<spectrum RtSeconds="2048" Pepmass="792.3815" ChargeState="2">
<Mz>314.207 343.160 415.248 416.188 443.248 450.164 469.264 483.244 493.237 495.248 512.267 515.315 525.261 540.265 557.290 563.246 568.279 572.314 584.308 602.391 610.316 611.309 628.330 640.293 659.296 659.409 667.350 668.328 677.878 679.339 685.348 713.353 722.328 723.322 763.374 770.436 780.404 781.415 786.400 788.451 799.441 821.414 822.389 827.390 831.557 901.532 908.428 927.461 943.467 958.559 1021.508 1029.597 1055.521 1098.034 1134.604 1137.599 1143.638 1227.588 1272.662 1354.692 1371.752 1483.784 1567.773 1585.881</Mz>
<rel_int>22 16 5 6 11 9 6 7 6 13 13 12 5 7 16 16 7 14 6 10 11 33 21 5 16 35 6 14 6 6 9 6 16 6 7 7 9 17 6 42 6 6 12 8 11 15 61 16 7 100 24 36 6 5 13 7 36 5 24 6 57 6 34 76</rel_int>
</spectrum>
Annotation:
450.16	b4
563.25	b5
659.30	b6-17
722.33	y6
763.37	b7
908.43	y8
1021.51	y9
1134.60	y10
1354.69	y12
Putative IDs:
#1 NDGYLLSVC(+57.02)SNSVR	90%
Bond coverage: 6 of 13
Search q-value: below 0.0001
Protein match: HAD-superfamily hydrolase, subfamily IA, variant 3 (Fjoh_0350, A5FN28)
Order not fixed by the main ion series: N1-D2, G3-Y4, C9-R14

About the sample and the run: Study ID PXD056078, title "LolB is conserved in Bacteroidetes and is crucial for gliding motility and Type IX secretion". Sample species: Flavobacterium johnsoniae. The proteins underwent trypsin digestion. Spectrometer: timsTOF Pro.